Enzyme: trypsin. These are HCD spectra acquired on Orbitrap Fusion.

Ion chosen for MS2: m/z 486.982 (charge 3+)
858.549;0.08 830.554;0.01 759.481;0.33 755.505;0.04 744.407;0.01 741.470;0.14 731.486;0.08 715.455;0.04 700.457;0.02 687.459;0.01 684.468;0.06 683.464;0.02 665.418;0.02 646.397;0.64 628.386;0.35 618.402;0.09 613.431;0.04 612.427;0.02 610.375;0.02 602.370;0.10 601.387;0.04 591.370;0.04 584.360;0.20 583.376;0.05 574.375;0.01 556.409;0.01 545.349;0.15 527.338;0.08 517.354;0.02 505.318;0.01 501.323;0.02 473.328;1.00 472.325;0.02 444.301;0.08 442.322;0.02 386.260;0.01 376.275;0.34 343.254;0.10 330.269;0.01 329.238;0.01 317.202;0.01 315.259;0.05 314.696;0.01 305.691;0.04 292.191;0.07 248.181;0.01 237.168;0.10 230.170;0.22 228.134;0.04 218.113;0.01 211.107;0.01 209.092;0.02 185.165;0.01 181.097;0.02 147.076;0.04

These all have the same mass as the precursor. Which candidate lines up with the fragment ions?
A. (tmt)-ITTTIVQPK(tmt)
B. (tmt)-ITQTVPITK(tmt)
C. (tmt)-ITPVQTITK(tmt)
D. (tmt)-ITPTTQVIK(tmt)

Option A, (tmt)-ITTTIVQPK(tmt).

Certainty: 0.99
Peak labels: 228.134 [internal VQ]; 230.170 [tag ion]; 237.168 [y_2(2+)]; 315.259 [a_1]; 343.254 [b_1]; 376.275 [y_1]; 444.301 [b_2]; 473.328 [y_2]; 517.354 [a_3]; 527.338 [b_3-H2O]; 545.349 [b_3]; 583.376 [y_3-H2O]; 584.360 [y_3-NH3]; 601.387 [y_3]; 618.402 [a_4]; 628.386 [b_4-H2O]; 646.397 [b_4]; 700.457 [y_4]; 731.486 [a_5]; 741.470 [b_5-H2O]; 759.481 [b_5]; 830.554 [a_6]; 858.549 [b_6]